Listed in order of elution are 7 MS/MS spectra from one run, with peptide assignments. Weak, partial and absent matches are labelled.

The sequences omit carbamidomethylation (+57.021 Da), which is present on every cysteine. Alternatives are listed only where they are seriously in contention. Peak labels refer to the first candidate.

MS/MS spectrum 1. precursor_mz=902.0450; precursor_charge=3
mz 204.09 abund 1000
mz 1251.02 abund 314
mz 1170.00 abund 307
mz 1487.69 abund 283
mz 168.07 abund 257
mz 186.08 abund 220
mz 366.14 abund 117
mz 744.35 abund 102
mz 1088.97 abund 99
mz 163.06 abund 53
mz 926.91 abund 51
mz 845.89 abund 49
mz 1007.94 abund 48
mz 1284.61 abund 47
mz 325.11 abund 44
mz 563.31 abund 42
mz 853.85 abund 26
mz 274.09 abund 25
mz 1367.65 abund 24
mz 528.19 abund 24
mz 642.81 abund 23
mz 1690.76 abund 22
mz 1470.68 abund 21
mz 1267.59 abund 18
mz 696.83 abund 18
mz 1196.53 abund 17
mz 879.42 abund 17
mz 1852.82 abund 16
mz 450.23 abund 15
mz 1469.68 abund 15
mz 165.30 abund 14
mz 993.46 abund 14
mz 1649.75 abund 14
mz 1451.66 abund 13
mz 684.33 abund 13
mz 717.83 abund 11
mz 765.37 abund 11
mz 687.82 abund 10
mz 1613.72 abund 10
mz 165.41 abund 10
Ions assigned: [(168.07, "oxonium HexNAc-2H2O"), (186.08, "oxonium HexNAc-H2O"), (204.09, "oxonium HexNAc"), (366.14, "oxonium HexHexNAc"), (450.23, "y4"), (528.19, "oxonium Hex2HexNAc"), (563.31, "y5"), (642.81, "Y0(2+)"), (744.35, "Y1(2+)"), (765.37, "y7"), (845.89, "Y2(2+)"), (879.42, "y8"), (926.91, "Y3(2+)"), (993.46, "y9"), (1007.94, "Y4(2+)"), (1088.97, "Y5(2+)"), (1284.61, "Y0"), (1487.69, "Y1"), (1690.76, "Y2"), (1852.82, "Y3")]
Best hit: YKN(HexNAc3Hex5)NSDISSTR (high, 90%)
Formula: C106H174N20O61; Precursor error: +0.1 ppm; Cleavages seen: 5 of 10; Precursor neutral mass: 2703.113 Da; Order not shown by the fragments: Y1-K2, S5-D6, S8-R11

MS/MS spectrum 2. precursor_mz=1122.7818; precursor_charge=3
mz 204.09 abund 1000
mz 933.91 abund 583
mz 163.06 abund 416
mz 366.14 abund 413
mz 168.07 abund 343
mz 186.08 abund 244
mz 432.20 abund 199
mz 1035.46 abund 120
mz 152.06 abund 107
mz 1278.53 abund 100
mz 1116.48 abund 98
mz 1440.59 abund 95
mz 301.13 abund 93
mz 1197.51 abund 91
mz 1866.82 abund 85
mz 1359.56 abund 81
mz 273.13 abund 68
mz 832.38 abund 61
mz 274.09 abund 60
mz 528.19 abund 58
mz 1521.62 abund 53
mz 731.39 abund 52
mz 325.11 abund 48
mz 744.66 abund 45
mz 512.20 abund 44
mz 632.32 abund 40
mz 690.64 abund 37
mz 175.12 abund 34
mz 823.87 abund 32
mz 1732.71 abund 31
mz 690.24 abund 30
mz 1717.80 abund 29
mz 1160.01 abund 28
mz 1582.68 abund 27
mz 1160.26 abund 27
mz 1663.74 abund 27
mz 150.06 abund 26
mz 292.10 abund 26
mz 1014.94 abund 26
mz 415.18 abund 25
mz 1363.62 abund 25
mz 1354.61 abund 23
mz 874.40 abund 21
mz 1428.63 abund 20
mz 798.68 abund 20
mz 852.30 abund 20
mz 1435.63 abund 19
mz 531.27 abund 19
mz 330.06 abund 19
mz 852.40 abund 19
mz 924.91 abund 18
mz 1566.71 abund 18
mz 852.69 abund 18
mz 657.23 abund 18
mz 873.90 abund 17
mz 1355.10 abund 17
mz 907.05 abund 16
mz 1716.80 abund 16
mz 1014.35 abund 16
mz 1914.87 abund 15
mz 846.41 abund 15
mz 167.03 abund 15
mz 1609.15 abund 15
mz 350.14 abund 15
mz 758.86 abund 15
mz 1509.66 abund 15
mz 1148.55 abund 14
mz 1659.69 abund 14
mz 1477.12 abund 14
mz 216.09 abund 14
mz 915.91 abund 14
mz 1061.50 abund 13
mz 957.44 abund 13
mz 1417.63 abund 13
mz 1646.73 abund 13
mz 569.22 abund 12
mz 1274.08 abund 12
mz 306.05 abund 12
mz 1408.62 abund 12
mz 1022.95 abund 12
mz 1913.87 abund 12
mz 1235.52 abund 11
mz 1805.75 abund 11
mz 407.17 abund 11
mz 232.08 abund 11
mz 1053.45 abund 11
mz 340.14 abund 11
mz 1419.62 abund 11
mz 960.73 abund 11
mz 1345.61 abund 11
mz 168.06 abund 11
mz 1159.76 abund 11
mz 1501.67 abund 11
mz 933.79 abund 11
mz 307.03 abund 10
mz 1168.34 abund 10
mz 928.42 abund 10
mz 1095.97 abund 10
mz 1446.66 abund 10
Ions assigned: [(168.07, "oxonium HexNAc-2H2O"), (175.12, "y1"), (186.08, "oxonium HexNAc-H2O"), (204.09, "oxonium HexNAc"), (273.13, "a2"), (301.13, "b2"), (366.14, "oxonium HexHexNAc"), (415.18, "y3-NH3"), (432.20, "y3"), (528.19, "oxonium Hex2HexNAc"), (531.27, "y4"), (632.32, "y5"), (690.64, "Y2(3+)"), (731.39, "y6"), (744.66, "Y3(3+)"), (798.68, "Y4(3+)"), (832.38, "Y0(2+)"), (846.41, "y7"), (852.69, "Y5(3+)"), (933.91, "Y1(2+)"), (957.44, "y8-NH3"), (1035.46, "Y2(2+)"), (1061.50, "y9"), (1116.48, "Y3(2+)"), (1197.51, "Y4(2+)"), (1278.53, "Y5(2+)"), (1345.61, "y12-H2O"), (1363.62, "y12"), (1509.66, "y13-NH3"), (1663.74, "Y0"), (1866.82, "Y1")]
Best hit: HYTNSSQDVTVPCR, glycosylated (about 1703 Da of glycan, composition uncertain) (high, 90%)
Precursor neutral mass: 3365.324 Da

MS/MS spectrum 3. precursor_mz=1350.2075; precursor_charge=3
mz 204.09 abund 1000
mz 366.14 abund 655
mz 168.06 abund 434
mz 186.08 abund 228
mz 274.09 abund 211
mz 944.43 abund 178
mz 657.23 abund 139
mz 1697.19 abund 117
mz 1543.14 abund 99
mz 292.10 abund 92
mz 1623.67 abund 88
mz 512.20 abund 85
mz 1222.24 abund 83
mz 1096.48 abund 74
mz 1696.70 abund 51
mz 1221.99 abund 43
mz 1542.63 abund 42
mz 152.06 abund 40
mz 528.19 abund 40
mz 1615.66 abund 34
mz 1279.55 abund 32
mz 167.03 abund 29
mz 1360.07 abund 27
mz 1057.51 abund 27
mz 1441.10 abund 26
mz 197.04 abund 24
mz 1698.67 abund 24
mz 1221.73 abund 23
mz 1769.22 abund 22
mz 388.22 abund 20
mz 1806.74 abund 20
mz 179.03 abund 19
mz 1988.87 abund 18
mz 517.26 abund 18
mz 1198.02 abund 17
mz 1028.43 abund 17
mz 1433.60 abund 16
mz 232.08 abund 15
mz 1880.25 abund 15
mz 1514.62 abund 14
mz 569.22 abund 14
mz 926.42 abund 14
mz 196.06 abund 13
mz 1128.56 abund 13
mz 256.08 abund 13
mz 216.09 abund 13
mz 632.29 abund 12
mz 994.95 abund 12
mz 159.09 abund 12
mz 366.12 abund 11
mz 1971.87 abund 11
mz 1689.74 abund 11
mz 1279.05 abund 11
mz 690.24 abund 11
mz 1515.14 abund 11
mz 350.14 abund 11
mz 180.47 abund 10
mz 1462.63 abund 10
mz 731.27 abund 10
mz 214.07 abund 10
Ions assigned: [(159.09, "imm. W"), (168.06, "oxonium HexNAc-2H2O"), (186.08, "oxonium HexNAc-H2O"), (204.09, "oxonium HexNAc"), (274.09, "oxonium NeuAc-H2O"), (292.10, "oxonium NeuAc"), (366.14, "oxonium HexHexNAc"), (388.22, "y4"), (512.20, "oxonium HexHexNAcFuc"), (517.26, "y5"), (528.19, "oxonium Hex2HexNAc"), (632.29, "y6"), (657.23, "oxonium HexHexNAcNeuAc"), (926.42, "y9-H2O"), (944.43, "y9"), (994.95, "Y0(2+)"), (1028.43, "b9-NH3"), (1057.51, "y10"), (1096.48, "Y1(2+)"), (1128.56, "y11"), (1198.02, "Y2(2+)"), (1279.05, "Y3(2+)"), (1279.55, "Y3(2+) iso1"), (1360.07, "Y4(2+)"), (1441.10, "Y5(2+)"), (1988.87, "Y0")]
Best hit: WN(HexNAc4Hex5Fuc1NeuAc1)NTGCQALPSQDEGPSK (high, 90%)
Formula: C161H254N30O88S; Precursor error: -0.9 ppm; Cleavages seen: 6 of 17; Precursor neutral mass: 4047.601 Da; Order not shown by the fragments: W1-Q7, P10-Q12, G15-K18

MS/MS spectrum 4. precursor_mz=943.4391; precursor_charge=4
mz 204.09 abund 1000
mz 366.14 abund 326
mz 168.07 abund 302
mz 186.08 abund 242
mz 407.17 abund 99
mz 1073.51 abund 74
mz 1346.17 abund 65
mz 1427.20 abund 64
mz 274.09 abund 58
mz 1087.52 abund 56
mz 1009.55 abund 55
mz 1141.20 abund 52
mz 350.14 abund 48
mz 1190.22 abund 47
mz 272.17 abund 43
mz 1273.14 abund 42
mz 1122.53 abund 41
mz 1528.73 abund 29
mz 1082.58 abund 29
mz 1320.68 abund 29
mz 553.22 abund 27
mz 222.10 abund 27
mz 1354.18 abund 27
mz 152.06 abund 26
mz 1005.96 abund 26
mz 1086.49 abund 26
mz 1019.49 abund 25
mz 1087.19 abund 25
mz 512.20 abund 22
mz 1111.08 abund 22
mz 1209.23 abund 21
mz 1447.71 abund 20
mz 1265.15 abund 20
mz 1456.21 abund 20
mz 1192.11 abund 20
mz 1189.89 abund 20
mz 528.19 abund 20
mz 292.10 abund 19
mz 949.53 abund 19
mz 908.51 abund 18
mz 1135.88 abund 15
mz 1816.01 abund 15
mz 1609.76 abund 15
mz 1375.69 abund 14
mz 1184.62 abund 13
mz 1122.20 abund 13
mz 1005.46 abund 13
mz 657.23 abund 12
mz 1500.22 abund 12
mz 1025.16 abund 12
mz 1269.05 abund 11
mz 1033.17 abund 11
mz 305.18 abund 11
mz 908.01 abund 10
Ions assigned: -
Best hit: not identified
Precursor neutral mass: 3769.727 Da

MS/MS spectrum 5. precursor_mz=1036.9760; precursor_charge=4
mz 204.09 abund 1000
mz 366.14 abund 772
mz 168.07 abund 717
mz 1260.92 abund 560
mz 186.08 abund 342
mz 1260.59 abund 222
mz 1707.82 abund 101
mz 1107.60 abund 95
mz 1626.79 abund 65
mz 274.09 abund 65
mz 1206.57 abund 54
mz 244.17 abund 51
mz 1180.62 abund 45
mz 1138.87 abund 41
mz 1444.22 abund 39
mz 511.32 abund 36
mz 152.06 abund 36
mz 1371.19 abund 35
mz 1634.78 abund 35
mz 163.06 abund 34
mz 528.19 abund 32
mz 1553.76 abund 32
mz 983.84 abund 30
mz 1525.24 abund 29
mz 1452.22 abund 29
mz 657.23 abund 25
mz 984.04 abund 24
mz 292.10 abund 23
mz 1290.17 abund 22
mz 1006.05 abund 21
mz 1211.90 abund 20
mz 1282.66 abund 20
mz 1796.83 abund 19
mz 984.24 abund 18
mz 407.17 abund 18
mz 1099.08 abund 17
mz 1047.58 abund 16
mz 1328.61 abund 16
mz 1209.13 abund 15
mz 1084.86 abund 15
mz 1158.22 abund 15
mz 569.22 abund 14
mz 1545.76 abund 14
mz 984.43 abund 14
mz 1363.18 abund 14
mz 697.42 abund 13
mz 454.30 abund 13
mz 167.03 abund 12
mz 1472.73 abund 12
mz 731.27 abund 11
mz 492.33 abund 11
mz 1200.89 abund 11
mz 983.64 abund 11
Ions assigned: [(168.07, "oxonium HexNAc-2H2O"), (186.08, "oxonium HexNAc-H2O"), (204.09, "oxonium HexNAc"), (244.17, "y2"), (366.14, "oxonium HexHexNAc"), (454.30, "y4"), (492.33, "b4"), (511.32, "y5"), (528.19, "oxonium Hex2HexNAc"), (697.42, "y7"), (1006.05, "Y0(2+)"), (1107.60, "Y1(2+)"), (1180.62, "Y1+Fuc(2+)"), (1209.13, "Y2(2+)"), (1290.17, "Y3(2+)"), (1371.19, "Y4(2+)"), (1452.22, "Y5(2+)")]
Best hit: KLHINHNNLTESVGPLPK, glycosylated (about 2134 Da of glycan, composition uncertain) (high, 90%)
Precursor neutral mass: 4143.875 Da

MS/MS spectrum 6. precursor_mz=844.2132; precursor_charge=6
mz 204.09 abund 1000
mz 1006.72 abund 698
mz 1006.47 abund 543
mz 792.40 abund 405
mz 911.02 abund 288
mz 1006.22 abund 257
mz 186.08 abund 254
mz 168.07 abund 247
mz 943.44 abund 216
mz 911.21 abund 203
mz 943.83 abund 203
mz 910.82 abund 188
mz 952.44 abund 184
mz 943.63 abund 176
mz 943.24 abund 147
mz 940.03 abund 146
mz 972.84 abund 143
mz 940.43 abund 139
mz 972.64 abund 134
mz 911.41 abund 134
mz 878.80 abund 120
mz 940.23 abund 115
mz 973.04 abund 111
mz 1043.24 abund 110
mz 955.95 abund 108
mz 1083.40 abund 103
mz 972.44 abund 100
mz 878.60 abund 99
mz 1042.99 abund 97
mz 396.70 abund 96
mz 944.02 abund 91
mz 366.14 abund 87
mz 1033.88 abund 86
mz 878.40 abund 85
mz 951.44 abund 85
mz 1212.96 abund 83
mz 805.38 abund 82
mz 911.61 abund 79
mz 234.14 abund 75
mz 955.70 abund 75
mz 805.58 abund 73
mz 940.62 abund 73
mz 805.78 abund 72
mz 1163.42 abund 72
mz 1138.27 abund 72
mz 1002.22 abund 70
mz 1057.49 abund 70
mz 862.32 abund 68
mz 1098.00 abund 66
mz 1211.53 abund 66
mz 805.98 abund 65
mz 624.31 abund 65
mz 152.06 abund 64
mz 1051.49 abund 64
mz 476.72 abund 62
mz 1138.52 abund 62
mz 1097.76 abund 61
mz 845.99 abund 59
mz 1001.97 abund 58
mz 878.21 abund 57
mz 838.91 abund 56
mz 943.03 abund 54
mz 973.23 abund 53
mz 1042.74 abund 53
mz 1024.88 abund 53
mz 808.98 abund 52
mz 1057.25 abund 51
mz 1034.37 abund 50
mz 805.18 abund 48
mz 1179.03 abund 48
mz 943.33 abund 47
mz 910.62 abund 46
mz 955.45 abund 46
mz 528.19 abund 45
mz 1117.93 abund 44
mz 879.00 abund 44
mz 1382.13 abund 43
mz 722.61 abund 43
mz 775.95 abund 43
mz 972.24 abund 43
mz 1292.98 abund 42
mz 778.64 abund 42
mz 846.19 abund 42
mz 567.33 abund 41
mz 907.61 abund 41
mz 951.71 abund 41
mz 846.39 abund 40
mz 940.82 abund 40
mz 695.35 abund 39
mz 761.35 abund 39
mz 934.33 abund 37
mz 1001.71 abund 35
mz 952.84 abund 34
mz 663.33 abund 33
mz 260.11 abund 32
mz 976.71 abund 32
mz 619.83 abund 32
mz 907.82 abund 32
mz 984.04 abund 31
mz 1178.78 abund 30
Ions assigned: -
Best hit: not identified
Precursor neutral mass: 5059.236 Da

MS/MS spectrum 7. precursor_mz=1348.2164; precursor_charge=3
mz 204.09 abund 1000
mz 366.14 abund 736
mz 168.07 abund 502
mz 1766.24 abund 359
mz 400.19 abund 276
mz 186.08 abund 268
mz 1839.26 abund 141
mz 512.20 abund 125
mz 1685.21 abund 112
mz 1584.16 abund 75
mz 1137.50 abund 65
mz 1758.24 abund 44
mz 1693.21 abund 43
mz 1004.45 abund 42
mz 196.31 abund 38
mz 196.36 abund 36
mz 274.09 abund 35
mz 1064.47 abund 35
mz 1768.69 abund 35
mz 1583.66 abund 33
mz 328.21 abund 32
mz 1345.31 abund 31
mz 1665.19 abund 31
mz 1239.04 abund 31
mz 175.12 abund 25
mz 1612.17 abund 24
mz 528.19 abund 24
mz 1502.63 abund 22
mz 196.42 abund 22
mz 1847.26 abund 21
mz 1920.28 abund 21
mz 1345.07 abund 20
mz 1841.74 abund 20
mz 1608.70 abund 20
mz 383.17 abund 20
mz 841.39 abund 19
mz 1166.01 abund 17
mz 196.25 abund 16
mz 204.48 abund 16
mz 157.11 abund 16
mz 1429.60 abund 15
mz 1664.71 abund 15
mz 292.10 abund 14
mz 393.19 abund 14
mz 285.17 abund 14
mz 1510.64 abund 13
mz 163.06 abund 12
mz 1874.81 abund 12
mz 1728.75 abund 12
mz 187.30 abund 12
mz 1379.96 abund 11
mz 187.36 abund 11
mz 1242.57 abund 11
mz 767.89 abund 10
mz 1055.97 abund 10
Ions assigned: [(157.11, "y1-H2O"), (168.07, "oxonium HexNAc-2H2O"), (175.12, "y1"), (186.08, "oxonium HexNAc-H2O"), (204.09, "oxonium HexNAc"), (285.17, "b2"), (366.14, "oxonium HexHexNAc"), (383.17, "b3-NH3"), (393.19, "y3"), (400.19, "b3"), (512.20, "oxonium HexHexNAcFuc"), (528.19, "oxonium Hex2HexNAc"), (841.39, "b7"), (1064.47, "Y1(2+)"), (1137.50, "Y1+Fuc(2+)"), (1166.01, "Y2(2+)"), (1239.04, "Y2+Fuc(2+)")]
Best hit: RQDPASWNETFAEMSR plus an N-glycan near 2118 Da; its composition is open (high, 90%)
Precursor neutral mass: 4041.627 Da

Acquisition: Digestion of the proteins employed trypsin. Fragment ions were generated by HCD.